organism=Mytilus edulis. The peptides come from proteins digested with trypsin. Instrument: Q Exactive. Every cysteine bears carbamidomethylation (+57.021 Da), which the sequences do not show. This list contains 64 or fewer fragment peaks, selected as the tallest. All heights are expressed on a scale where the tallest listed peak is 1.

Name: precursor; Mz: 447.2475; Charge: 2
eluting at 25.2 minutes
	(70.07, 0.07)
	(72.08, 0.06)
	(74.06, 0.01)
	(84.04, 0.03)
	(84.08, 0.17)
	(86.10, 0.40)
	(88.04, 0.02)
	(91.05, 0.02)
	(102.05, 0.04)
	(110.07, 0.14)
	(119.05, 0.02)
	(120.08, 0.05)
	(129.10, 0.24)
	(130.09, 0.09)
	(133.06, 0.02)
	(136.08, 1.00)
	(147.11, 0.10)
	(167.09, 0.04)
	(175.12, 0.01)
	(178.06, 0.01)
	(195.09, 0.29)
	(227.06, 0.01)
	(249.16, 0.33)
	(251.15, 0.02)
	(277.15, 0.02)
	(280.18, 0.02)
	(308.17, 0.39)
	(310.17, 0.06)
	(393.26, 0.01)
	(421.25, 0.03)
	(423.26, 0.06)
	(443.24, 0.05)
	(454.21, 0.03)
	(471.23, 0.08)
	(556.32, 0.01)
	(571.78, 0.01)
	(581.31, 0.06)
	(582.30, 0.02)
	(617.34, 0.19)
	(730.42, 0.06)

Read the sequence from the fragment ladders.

The precursor ion at m/z 447.2475 carries charge 2+, so its neutral mass is 892.480 Da.

The y-ion series, read from the C-terminus, with a start of 19.018 (water plus a proton):
y1 147.11: +128.09 = K
y2 310.17: +163.06 = Y
y3 423.26: +113.09 = L/I
y5 617.34: +194.08 = a gap (could be G + H, in either order)
y6 730.42: +113.08 = L/I
From the end of the y ladder to the whole peptide (MH+): 163.07 = Y

b fragments, read from the N-terminus, starting with one proton (1.007):
b2 277.15: +276.14 = a gap (could be L/I + Y, in either order)
b4 471.23: +194.08 = a gap (could be G + H, in either order)
From the last b ion up to MH+ less water: 404.25 = an unresolved gap

Combined: YL(194.08 Da)LYK. These steps give only the mass of each gap. I and L are not distinguished.

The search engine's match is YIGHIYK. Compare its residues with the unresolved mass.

194.08: GH, 194.080 by calculation
Peptide mass: 892.481 Da (calculated).

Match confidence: very strong
Peak labels: 84.08 [immonium K-NH3], 86.10 [immonium L/I], 110.07 [immonium H], 129.10 [y1-H2O], 130.09 [y1-NH3], 136.08 [immonium Y], 147.11 [y1], 167.09 [internal GH-CO], 195.09 [internal GH], 249.16 [a2], 251.15 [internal HI], 277.15 [b2], 308.17 [internal IGH], 310.17 [y2], 421.25 [internal IGHI], 423.26 [y3], 443.24 [a4], 471.23 [b4], 617.34 [y5], 730.42 [y6]